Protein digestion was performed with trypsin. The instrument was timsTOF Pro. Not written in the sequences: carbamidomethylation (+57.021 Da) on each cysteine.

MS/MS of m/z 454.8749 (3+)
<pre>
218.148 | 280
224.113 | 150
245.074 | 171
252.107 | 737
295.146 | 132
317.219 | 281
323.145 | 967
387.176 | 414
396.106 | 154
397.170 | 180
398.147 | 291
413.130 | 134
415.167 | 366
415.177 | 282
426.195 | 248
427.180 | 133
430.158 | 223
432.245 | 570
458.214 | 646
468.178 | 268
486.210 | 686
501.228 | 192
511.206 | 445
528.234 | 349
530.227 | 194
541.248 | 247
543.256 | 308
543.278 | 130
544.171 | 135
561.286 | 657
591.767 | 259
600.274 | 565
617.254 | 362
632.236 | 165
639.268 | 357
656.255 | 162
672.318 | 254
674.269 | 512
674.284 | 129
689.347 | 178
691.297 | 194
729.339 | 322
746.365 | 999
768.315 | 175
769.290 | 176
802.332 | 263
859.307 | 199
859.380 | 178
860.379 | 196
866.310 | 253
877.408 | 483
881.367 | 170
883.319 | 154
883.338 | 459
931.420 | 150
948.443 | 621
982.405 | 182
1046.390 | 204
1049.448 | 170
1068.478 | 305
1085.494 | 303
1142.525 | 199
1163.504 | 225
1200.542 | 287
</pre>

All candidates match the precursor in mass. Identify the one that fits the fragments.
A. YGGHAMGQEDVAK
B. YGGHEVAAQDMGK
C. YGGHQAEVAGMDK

Select A (YGGHAMGQEDVAK). Matches (b and y ions) = 18 for A, 6 for B and 6 for C.

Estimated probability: 0.99
Peaks accounted for:
218.148 → y2
317.219 → y3
432.245 → y4
561.286 → y5
689.347 → y6
746.365 → y7
877.408 → y8
948.443 → y9
1085.494 → y10
543.256 → y10 2+
1142.525 → y11
600.274 → y12 2+
415.177 → b4
486.210 → b5
617.254 → b6
674.269 → b7
802.332 → b8
1046.390 → b10
543.278 → y5-H2O
672.318 → y6-NH3
729.339 → y7-NH3
860.379 → y8-NH3
931.420 → y9-NH3
1068.478 → y10-NH3
591.767 → y12-NH3 2+
656.255 → b7-H2O
387.176 → a4
458.214 → a5
252.107 → int(GGH)
323.145 → int(GGHA)
430.158 → int(GQED)